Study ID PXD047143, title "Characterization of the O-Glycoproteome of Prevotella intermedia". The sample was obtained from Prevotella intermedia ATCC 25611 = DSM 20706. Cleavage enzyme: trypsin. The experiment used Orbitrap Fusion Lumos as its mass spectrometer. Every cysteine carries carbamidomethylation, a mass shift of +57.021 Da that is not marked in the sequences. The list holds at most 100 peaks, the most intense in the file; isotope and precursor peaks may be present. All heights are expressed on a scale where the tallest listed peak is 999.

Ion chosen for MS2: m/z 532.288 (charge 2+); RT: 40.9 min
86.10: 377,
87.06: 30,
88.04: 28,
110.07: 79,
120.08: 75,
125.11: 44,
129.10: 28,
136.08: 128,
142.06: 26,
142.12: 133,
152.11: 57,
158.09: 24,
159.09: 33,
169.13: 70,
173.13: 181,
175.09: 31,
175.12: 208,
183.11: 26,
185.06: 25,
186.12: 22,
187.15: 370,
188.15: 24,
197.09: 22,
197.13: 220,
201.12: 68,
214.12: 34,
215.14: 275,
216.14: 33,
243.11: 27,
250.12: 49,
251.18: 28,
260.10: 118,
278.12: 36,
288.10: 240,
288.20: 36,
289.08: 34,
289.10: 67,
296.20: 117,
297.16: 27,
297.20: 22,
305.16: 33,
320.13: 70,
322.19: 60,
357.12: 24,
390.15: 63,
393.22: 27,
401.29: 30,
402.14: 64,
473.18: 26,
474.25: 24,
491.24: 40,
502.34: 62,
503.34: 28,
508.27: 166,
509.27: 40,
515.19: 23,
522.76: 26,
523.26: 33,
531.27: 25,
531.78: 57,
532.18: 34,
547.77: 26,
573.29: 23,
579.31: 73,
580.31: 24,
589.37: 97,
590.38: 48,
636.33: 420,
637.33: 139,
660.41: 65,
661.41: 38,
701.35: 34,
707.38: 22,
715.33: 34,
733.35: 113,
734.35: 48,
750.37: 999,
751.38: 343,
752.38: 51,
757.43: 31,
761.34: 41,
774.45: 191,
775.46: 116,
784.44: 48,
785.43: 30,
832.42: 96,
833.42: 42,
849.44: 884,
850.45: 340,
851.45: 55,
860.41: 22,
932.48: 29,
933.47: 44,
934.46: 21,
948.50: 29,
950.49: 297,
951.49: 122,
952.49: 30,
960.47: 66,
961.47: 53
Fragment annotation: 175.12 = y1 +R | 322.19 = y2 +F | 508.27 = y3 +W | 579.31 = y4 +A | 636.33 = y5 +G | 750.37 = y6 +N | 849.44 = y7 +V | 950.49 = y8 +T | 215.14 = b2 +LT | 158.09 = y1-NH3 | 305.16 = y2-NH3 | 491.24 = y3-NH3 | 733.35 = y6-NH3 | 832.42 = y7-NH3 | 932.48 = y8-H2O | 933.47 = y8-NH3 | 197.13 = b2-H2O | 296.20 = b3-H2O | 187.15 = a2 | 173.13 = int TV-CO | 183.11 = int TV-H2O | 186.12 = int VN-CO | 201.12 = int TV | 214.12 = int VN | 243.11 = int NGA | 86.10 = immonium L/I | 87.06 = immonium N | 120.08 = immonium F | 159.09 = immonium W | 188.15 = a2 iso1 | 216.14 = b2 iso1 | 297.20 = b3-H2O iso1 | 509.27 = y3 iso1 | 580.31 = y4 iso1 | 637.33 = y5 iso1 | 734.35 = y6-NH3 iso1 | 751.38 = y6 iso1 | 752.38 = y6 iso2 | 833.42 = y7-NH3 iso1 | 850.45 = y7 iso1 | 851.45 = y7 iso2 | 934.46 = y8-NH3 iso1 | 951.49 = y8 iso1 | 952.49 = y8 iso2
First choice: LTVNGAWFR, probability 0.99
Mods: none
Elemental formula: C50H74N14O12
Monoisotopic mass: 1062.5611 Da
Matched intensity: 69%
Backbone bonds with an ion: 8 of 8
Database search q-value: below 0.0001